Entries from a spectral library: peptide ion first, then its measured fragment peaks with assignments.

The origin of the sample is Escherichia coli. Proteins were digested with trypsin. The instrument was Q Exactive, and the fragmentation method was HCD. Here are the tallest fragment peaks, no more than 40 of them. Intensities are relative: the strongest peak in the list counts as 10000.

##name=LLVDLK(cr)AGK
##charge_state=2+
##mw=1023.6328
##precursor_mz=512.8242
| mz | intensity | Ion |
| ---: | ---: | ---: |
| 102.055 | 1010 |  |
| 110.072 | 3965 |  |
| 120.081 | 542 |  |
| 129.102 | 693 | y1-H2O |
| 132.081 | 685 |  |
| 136.076 | 481 |  |
| 141.102 | 693 |  |
| 147.113 | 669 | y1 |
| 152.107 | 7964 |  |
| 159.092 | 1582 |  |
| 169.097 | 572 |  |
| 169.134 | 944 |  |
| 175.119 | 1072 |  |
| 183.149 | 305 |  |
| 185.165 | 521 |  |
| 187.087 | 920 |  |
| 197.128 | 652 |  |
| 199.181 | 10000 | a2 |
| 201.123 | 1412 | DL-CO internal |
| 211.144 | 302 |  |
| 215.139 | 1217 |  |
| 227.175 | 4729 | b2 |
| 229.118 | 723 | DL internal |
| 275.171 | 2439 | y3 |
| 310.114 | 478 |  |
| 310.212 | 607 | LK(cr) internal |
| 373.152 | 477 |  |
| 425.241 | 1226 | DLK(cr) internal |
| 471.293 | 1910 | y4 |
| 496.275 | 540 | DLK(cr)A internal |
| 524.308 | 313 | VDLK(cr) internal |
| 584.378 | 2388 | y5 |
| 646.333 | 1891 |  |
| 699.405 | 3970 | y6 |
| 707.394 | 701 |  |
| 743.502 | 717 |  |
| 759.416 | 873 |  |
| 798.472 | 6821 | y7 |
| 806.463 | 633 |  |
| 911.557 | 1085 | y8 |
Estimated probability: 98%

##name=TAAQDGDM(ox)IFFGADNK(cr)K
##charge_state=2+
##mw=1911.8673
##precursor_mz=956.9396
| mz | intensity | Ion |
| ---: | ---: | ---: |
| 101.071 | 2140 | immonium Q |
| 110.071 | 1702 |  |
| 120.081 | 1071 | immonium F |
| 129.102 | 1897 | y1-H2O |
| 130.086 | 1405 | y1-NH3 |
| 136.076 | 1123 |  |
| 145.097 | 3062 | a2 |
| 147.113 | 1743 | y1 |
| 152.107 | 10000 |  |
| 169.133 | 975 |  |
| 173.092 | 7017 | b2 |
| 175.119 | 1259 |  |
| 183.077 | 1008 |  |
| 199.180 | 1577 |  |
| 200.103 | 2450 | AQ internal |
| 227.175 | 1368 |  |
| 244.092 | 1323 | QD internal |
| 244.129 | 2654 | b3 |
| 261.156 | 1797 |  |
| 303.087 | 2170 |  |
| 315.129 | 1956 | AQD internal |
| 343.234 | 3035 | y2 |
| 440.250 | 890 | y3-NH3 |
| 457.277 | 3201 | y3 |
| 546.150 | 1467 |  |
| 572.306 | 2844 | y4 |
| 643.342 | 1639 | y5 |
| 700.362 | 7017 | y6 |
| 830.395 | 1084 | y7-NH3 |
| 847.430 | 6724 | y7 |
| 849.419 | 1272 |  |
| 994.502 | 7881 | y8 |
| 1107.589 | 1808 | y9 |
| 1108.579 | 959 |  |
| 1191.611 | 898 |  |
| 1254.614 | 1361 | y10 |
| 1362.654 | 1068 |  |
| 1427.649 | 1109 |  |
| 1477.704 | 1302 | y13-CH4SO |
| 1541.669 | 1110 |  |
Estimated probability: 99%

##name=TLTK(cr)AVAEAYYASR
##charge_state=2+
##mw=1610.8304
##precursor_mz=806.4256
| mz | intensity | Ion |
| ---: | ---: | ---: |
| 101.071 | 668 |  |
| 110.072 | 667 |  |
| 120.081 | 548 |  |
| 129.103 | 753 |  |
| 130.086 | 323 |  |
| 136.076 | 1218 | immonium Y |
| 147.113 | 616 |  |
| 152.107 | 10000 |  |
| 169.134 | 811 |  |
| 173.092 | 421 |  |
| 173.128 | 337 |  |
| 175.119 | 1153 | y1 |
| 187.144 | 2411 | a2 |
| 201.123 | 452 |  |
| 215.139 | 1770 | b2 |
| 240.171 | 496 | K(cr)A-CO internal |
| 250.119 | 450 |  |
| 254.150 | 456 |  |
| 268.165 | 750 | K(cr)A internal |
| 280.165 | 638 |  |
| 298.176 | 1646 | b3-H2O |
| 315.203 | 338 |  |
| 333.186 | 527 | y3 |
| 341.219 | 431 |  |
| 351.205 | 499 | TK(cr)A-H2O internal |
| 367.235 | 562 | K(cr)AV internal |
| 369.214 | 1722 | TK(cr)A internal |
| 432.246 | 351 |  |
| 494.300 | 562 | b4-H2O |
| 496.252 | 640 | y4 |
| 559.309 | 379 |  |
| 565.337 | 504 | b5-H2O |
| 659.316 | 587 | y5 |
| 730.352 | 1514 | y6 |
| 859.393 | 1483 | y7 |
| 930.432 | 3704 | y8 |
| 1029.501 | 3247 | y9 |
| 1100.537 | 3618 | y10 |
| 1296.651 | 762 | y11 |
| 1397.709 | 634 | y12 |
Estimated probability: 99%

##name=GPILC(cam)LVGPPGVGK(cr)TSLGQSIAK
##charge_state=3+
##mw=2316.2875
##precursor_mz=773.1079
| mz | intensity | Ion |
| ---: | ---: | ---: |
| 110.072 | 827 |  |
| 120.081 | 1197 |  |
| 127.087 | 1610 | a2 |
| 129.102 | 1799 | y1-H2O |
| 130.087 | 540 | y1-NH3 |
| 136.076 | 789 |  |
| 147.113 | 1199 | y1 |
| 152.107 | 10000 |  |
| 155.082 | 2301 | b2 |
| 175.119 | 555 |  |
| 183.149 | 964 |  |
| 201.123 | 584 | y2-NH3 |
| 218.150 | 1727 | y2 |
| 240.171 | 666 | a3 |
| 254.150 | 1243 | GK(cr) internal |
| 268.166 | 1605 | b3 |
| 272.172 | 1633 |  |
| 274.123 | 895 | LC(cam) internal |
| 302.098 | 662 |  |
| 309.156 | 599 | GPPG internal |
| 353.255 | 612 | a4 |
| 355.198 | 526 | GK(cr)T internal |
| 381.251 | 757 | b4 |
| 387.206 | 633 | ILC(cam) internal |
| 408.224 | 1004 | PPGVG internal |
| 418.266 | 1059 | y4 |
| 425.252 | 907 |  |
| 541.281 | 561 | b5 |
| 603.346 | 2881 | y6 |
| 654.366 | 855 | b6 |
| 716.431 | 1165 | y7 |
| 745.422 | 544 | y15-H2O^2 |
| 753.433 | 1151 | b7 |
| 754.430 | 1603 | y15^2 |
| 803.462 | 2386 | y8 |
| 810.455 | 1071 | b8 |
| 904.510 | 2979 | y9 |
| 1157.653 | 1416 | y11 |
| 1160.650 | 566 | b12 |
| 1410.796 | 558 | y14 |
Estimated probability: 90%

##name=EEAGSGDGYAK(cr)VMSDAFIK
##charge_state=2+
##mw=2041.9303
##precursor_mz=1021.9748
| mz | intensity | Ion |
| ---: | ---: | ---: |
| 102.055 | 865 | a1 |
| 110.072 | 1356 |  |
| 120.081 | 2286 | immonium F |
| 129.103 | 2111 | y1-H2O |
| 130.087 | 1484 | y1-NH3 |
| 136.076 | 1954 | immonium Y |
| 147.113 | 2244 | y1 |
| 152.107 | 10000 |  |
| 169.134 | 868 |  |
| 175.120 | 874 |  |
| 218.151 | 1054 |  |
| 231.098 | 1632 | a2 |
| 241.082 | 1650 | b2-H2O |
| 259.092 | 2152 | b2 |
| 260.197 | 1703 | y2 |
| 268.165 | 906 | AK(cr) internal |
| 284.123 | 774 |  |
| 312.119 | 2306 | b3-H2O |
| 317.110 | 1003 | GSGD internal |
| 369.139 | 897 | b4-H2O |
| 370.136 | 854 |  |
| 372.226 | 1171 |  |
| 388.149 | 1079 |  |
| 407.265 | 1785 | y3 |
| 428.287 | 2200 |  |
| 438.161 | 881 |  |
| 456.172 | 1237 | b5-H2O |
| 478.304 | 2402 | y4 |
| 593.333 | 953 | y5 |
| 680.362 | 2913 | y6 |
| 685.242 | 953 | b8-H2O |
| 811.403 | 5430 | y7 |
| 910.472 | 4629 | y8 |
| 915.494 | 848 |  |
| 1106.595 | 2795 | y9 |
| 1177.632 | 3958 | y10 |
| 1397.720 | 1536 | y12 |
| 1488.681 | 778 |  |
| 1544.714 | 746 |  |
| 1569.754 | 1172 | y14 |
Estimated probability: 99%

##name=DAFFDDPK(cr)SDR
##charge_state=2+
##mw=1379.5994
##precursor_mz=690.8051
| mz | intensity | Ion |
| ---: | ---: | ---: |
| 101.072 | 236 |  |
| 103.054 | 229 |  |
| 110.072 | 1302 |  |
| 120.081 | 10000 | immonium F |
| 129.103 | 634 |  |
| 130.087 | 319 |  |
| 136.076 | 459 |  |
| 141.102 | 364 |  |
| 147.113 | 454 |  |
| 152.107 | 4016 |  |
| 159.077 | 947 | a2 |
| 169.097 | 714 |  |
| 169.134 | 815 |  |
| 175.119 | 1272 | y1 |
| 185.165 | 211 |  |
| 187.072 | 1232 | b2 |
| 197.128 | 359 |  |
| 233.165 | 523 |  |
| 246.156 | 264 |  |
| 251.152 | 203 |  |
| 267.149 | 1177 | FF-CO internal |
| 289.118 | 616 |  |
| 295.144 | 422 | FF internal |
| 326.171 | 225 |  |
| 334.140 | 1024 | b3 |
| 335.680 | 302 | y5^2 |
| 377.179 | 428 | y3 |
| 378.131 | 308 | FDD internal |
| 403.231 | 313 |  |
| 457.286 | 215 |  |
| 538.312 | 204 |  |
| 670.353 | 5625 | y5 |
| 785.379 | 1035 | y6 |
| 879.475 | 228 |  |
| 900.407 | 2178 | y7 |
| 913.521 | 239 |  |
| 1027.612 | 248 |  |
| 1047.475 | 2009 | y8 |
| 1075.602 | 202 |  |
| 1194.551 | 277 | y9 |
Estimated probability: 99%